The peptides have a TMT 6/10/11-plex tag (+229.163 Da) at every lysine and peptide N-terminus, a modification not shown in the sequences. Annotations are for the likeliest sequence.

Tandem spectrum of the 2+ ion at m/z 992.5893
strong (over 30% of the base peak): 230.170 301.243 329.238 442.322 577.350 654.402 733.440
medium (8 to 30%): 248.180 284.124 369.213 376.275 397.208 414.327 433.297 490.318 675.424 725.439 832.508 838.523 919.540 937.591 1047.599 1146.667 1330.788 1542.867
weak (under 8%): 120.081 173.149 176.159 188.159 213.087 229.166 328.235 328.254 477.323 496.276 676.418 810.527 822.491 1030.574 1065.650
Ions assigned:
y1: 376.28
y2: 433.30
y3: 490.32
y4: 577.35
y5: 676.42
y6: 733.44
y7: 832.51
y8: 919.54
y9: 1047.60
y10: 1146.67
y12: 1330.79
y14: 1542.87
b1: 329.24
b2: 442.32
b4: 654.40
b5: 725.44
b6: 838.52
b7: 937.59
b8: 1065.65
y9-NH3: 1030.57
a1: 301.24
a2: 414.33
a6: 810.53
internal PD: 213.09
internal PDA: 284.12
internal LPDA: 397.21
internal PDAIV: 496.28
whole tag: 230.17
Interpretation: VLPDAIVQSVGVSGGK, 0.99
Modifications: only the fixed ones
Theoretical neutral mass: 1983.1770 Da
Precursor mass error: -6.5 ppm
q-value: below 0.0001
Measured neutral mass: 1983.164 Da
Order not fixed by the main ion series: P3-D4

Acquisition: The origin of the sample is Equus caballus. Experimental condition: strain: Thoroughbred; material: gluteus medius muscle; mixed groups: 5 RER-susceptible and 5 control horses in one TMT11 multiplex. The sample was digested using trypsin. Recorded on Q Exactive HF.